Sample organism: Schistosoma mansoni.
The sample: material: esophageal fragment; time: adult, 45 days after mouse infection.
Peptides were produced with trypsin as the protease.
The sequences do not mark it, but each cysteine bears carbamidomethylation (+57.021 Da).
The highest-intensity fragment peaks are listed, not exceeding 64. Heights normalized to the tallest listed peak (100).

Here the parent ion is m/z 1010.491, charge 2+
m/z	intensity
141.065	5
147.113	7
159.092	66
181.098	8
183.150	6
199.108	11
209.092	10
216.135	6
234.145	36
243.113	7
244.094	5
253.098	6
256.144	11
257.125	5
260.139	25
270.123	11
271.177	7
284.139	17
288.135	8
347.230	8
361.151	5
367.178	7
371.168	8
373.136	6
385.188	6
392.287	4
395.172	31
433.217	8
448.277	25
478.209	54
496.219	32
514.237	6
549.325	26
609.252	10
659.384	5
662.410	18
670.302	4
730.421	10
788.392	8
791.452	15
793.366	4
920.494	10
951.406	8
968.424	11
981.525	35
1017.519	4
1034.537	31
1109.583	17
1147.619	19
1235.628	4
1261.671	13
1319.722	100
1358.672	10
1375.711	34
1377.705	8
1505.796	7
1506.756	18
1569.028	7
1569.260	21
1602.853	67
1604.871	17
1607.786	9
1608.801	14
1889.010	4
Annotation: y1 147.113, W immonium 159.092, a2 199.108, b2-H2O 209.092, y2-H2O 216.135, y2 234.145, int(NE) 244.094, int(PW-CO) 256.144, int(WT-CO) 260.139, int(WT-H2O) 270.123, int(PW) 284.139, int(WT) 288.135, y3 347.230, int(NEE) 373.136, a3 385.188, b3-H2O 395.172, y4 448.277, b4-H2O 496.219, y5 549.325, y6 662.410, y7 791.452, y8 920.494, b8-H2O 968.424, y9-NH3 1017.519, y9 1034.537, y10 1147.619, y11 1261.671, y12-NH3 1358.672, y12 1375.711, y13 1506.756, y14 1607.786, y14 M+1 1608.801
Best candidate: EPWTMNNLNEELTTISK (confidence 99%)
PTMs: none
Monoisotopic mass: 2018.9619 Da
Share of listed intensity explained: 54%
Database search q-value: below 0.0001
Residues whose order the peaks leave open: E1-W3
Apparently also in the isolation window: GGAIADNPSGGGWSSLPWPIQGGHALINGSR/3 at m/z 1010.51, with y4 433.217, y6 659.384, y7 730.421, y10 981.525, y11 1109.583, y13 1319.722, y14 1505.796, y15 1602.853